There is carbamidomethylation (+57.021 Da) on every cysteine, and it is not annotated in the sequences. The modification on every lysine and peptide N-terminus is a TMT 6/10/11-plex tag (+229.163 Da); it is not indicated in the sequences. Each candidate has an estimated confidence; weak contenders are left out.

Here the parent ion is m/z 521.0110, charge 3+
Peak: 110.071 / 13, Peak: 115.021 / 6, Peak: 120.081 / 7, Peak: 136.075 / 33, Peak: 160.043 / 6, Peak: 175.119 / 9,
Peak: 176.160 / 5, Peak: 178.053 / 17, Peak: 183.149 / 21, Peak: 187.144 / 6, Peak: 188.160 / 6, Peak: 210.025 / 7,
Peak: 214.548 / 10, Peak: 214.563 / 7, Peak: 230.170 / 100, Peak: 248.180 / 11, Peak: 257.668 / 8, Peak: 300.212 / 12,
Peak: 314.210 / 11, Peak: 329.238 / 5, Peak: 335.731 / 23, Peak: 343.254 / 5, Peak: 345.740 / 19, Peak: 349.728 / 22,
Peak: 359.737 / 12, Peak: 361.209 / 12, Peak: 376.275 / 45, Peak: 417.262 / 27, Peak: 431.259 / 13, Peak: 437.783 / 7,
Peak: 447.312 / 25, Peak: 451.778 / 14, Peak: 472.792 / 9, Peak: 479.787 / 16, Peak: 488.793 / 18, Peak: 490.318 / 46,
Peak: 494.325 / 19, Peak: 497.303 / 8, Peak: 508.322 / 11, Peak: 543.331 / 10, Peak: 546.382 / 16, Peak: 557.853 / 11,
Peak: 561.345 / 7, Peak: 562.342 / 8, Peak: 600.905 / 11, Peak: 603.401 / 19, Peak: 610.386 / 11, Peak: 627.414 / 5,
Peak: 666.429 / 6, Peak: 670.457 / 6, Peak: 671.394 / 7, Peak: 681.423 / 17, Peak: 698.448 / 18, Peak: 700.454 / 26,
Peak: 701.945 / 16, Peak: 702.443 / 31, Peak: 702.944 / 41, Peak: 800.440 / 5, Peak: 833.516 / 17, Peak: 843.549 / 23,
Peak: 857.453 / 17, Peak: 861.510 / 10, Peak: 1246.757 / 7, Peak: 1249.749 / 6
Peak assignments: 376.28 [y1], 447.31 [y2], 546.38 [y3], 843.55 [y6], 600.91 [y7(2+)], 361.21 [b1], 359.74 [b2(2+)], 451.78 [b4(2+)], 508.32 [b5(2+)], 557.85 [b6(2+)], 700.45 [b2-H2O], 230.17 [whole tag]
First choice: MKPSIVAK 0.99
PTMs: only the fixed ones | Elemental formula: C63[13C]12H132N13[15N]3O16S | Monoisotopic mass: 1560.0042 Da | Mass error: +4.5 ppm | Cleavages seen: 6 of 7 | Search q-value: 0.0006 | Precursor neutral mass: 1560.011 Da
Likely also present: RQLAYPINK/3 at m/z 520.99, with 490.32 [y2], 603.40 [y3], 627.41 [b3], 698.45 [b4], 861.51 [b5]

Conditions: Protease for the digest: trypsin.